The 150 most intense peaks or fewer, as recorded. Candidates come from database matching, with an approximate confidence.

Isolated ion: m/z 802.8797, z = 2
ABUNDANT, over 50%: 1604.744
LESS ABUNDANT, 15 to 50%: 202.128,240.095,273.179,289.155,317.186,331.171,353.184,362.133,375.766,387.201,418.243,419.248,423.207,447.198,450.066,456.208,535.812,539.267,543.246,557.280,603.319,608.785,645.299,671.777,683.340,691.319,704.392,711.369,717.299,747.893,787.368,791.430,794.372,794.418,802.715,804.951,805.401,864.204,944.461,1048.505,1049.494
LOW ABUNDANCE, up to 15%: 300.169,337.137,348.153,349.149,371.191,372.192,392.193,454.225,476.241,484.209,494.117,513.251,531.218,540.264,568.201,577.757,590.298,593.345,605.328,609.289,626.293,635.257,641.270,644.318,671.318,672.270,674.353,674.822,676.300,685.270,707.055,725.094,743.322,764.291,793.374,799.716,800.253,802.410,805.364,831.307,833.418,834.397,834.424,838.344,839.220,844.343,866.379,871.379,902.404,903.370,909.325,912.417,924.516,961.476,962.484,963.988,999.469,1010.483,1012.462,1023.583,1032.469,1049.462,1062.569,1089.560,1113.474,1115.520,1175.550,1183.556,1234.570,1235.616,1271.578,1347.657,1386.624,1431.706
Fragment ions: 794.372 -> parent-NH3(2+); 240.095 -> b2-H2O; 418.243 -> y4; 603.319 -> y6; 353.184 -> b3-H2O; 557.280 -> b4; 608.785 -> y11-H2O(2+); 1048.505 -> y10; 539.267 -> b4-H2O; 944.461 -> y9-NH3; 300.169 -> y3-NH3; 1347.657 -> y12; 962.484 -> y9+i; 371.191 -> b3; 644.318 -> b5; 961.476 -> y9; 626.293 -> b5-H2O; 609.289 -> y11-H2O(2+)+i; 833.418 -> y8; 1234.570 -> y11; 1271.578 -> b11-NH3
First choice: EQLWSQETNATAAR
Conf.: fairly confident
PTMs: none | Molecular formula: C67H105N21O25 | Monoisotopic mass: 1603.7590 Da | Precursor mass error: -8.8 ppm | Explained intensity: 20% | Cleavages seen: 7 of 13 | Species: Caulobacter vibrioides | Order not fixed by the main ion series: E1-Q2, E7-T8, N9-A10, T11-R14

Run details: The material is from Caulobacter vibrioides NA1000. The sample: strain: NA1000; material: whole cells. Digestion protease: trypsin. MS instrument: timsTOF Pro.